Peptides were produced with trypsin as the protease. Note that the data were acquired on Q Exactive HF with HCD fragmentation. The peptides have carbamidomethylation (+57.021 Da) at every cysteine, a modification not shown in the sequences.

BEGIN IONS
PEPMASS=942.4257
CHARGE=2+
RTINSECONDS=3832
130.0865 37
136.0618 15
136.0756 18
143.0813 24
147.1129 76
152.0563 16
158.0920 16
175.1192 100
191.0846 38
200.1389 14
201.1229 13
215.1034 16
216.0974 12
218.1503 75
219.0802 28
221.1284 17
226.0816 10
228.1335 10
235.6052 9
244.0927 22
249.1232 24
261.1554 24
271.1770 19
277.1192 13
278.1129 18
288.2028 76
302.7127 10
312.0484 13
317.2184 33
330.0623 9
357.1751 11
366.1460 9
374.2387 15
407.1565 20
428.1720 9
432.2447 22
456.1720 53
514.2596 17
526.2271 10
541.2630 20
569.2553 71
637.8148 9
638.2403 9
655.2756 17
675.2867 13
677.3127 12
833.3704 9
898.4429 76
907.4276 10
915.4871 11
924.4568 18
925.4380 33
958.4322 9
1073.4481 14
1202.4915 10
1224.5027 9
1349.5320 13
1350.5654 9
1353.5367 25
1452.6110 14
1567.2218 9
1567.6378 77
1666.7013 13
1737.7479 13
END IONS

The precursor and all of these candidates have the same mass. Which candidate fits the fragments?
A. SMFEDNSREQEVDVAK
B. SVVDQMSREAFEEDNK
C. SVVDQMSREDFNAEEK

Best fit: A
b and y ion matches: 13 for A, 4 for B and 3 for C.

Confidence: 0.99
Assignments:
147.1129	y1
218.1503	y2
317.2184	y3
432.2447	y4
637.8148	y11²⁺
219.0802	b2
366.1460	b3
1224.5027	b10
1353.5367	b11
1452.6110	b12
1567.6378	b13
1666.7013	b14
1737.7479	b15
130.0865	y1-NH3
200.1389	y2-H2O
201.1229	y2-NH3
191.0846	a2
357.1751	int(QEV)